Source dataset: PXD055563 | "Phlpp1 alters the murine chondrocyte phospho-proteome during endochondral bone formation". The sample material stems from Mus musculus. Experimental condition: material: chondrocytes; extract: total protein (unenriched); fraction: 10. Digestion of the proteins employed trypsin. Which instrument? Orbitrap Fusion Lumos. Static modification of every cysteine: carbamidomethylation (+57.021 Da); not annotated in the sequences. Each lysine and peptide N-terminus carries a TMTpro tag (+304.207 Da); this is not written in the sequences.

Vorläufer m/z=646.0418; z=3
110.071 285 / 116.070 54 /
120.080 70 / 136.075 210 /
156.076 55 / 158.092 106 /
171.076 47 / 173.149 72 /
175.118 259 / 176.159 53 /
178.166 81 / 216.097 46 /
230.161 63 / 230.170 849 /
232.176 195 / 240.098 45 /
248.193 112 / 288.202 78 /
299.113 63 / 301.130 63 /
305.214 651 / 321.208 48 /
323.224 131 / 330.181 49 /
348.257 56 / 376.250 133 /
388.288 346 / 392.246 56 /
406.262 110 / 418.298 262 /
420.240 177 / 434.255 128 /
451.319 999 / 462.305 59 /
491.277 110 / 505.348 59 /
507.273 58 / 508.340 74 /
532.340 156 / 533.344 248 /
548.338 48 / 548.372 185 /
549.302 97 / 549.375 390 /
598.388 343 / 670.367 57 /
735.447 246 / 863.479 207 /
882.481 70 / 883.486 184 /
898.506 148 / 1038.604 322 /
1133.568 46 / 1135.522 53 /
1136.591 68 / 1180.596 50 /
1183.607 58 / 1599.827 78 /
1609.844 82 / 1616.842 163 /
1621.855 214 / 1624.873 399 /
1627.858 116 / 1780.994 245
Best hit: ADKDYHFK - 99%
Modifications: only the fixed ones | Chemical formula: C71[13C]21H141N15[15N]6O23 | Monoisotopic mass: 1935.1036 Da | Precursor mass error: -0.0 ppm | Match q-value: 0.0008 | Organism: Mus musculus | Neutral mass: 1935.104 Da | Stretches of unproven order: none
Annotated peaks: 451.32: y1, 305.21: intact tag, 598.39: y2, 1038.60: b4, 110.07: H immonium, 735.45: y3, 136.08: Y immonium, 898.51: y4, 376.25: b1, 491.28: b2, 120.08: F immonium, 507.27: y5^2, 348.26: a1